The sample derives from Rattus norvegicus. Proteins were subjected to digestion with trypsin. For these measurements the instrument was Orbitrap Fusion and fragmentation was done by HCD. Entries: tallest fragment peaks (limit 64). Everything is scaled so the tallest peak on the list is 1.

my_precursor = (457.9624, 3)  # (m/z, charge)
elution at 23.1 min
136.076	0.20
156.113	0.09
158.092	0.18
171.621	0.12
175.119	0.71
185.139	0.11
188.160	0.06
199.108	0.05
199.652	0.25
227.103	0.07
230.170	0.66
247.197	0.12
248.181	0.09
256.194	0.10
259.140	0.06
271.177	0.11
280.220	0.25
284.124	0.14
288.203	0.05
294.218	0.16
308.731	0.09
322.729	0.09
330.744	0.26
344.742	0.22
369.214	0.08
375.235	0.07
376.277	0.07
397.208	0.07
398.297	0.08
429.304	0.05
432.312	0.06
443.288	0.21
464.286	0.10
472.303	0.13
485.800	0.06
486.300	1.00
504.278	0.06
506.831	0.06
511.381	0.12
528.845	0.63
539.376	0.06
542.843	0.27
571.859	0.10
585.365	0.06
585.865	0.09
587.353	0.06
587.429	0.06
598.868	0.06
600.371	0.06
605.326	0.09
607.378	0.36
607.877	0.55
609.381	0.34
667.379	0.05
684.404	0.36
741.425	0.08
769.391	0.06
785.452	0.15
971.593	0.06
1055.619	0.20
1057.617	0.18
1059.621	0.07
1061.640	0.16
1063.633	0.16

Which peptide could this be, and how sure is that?
(+229.16)-K(+229.16)TPEGLLR, probability 99%

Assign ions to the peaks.
- y1, 175.119
- y2, 288.203
- y5, 587.353
- y6, 684.404
- y7, 785.452
- b1, 587.429
- b1²⁺, 294.218
- b2²⁺, 344.742
- b5, 971.593
- b5²⁺, 486.300
- b6²⁺, 542.843
- y1-NH3, 158.092
- y2-NH3, 271.177
- y6-NH3, 667.379
- internal-PEG, 284.124
- internal-PEGL, 397.208
- intact tag, 230.170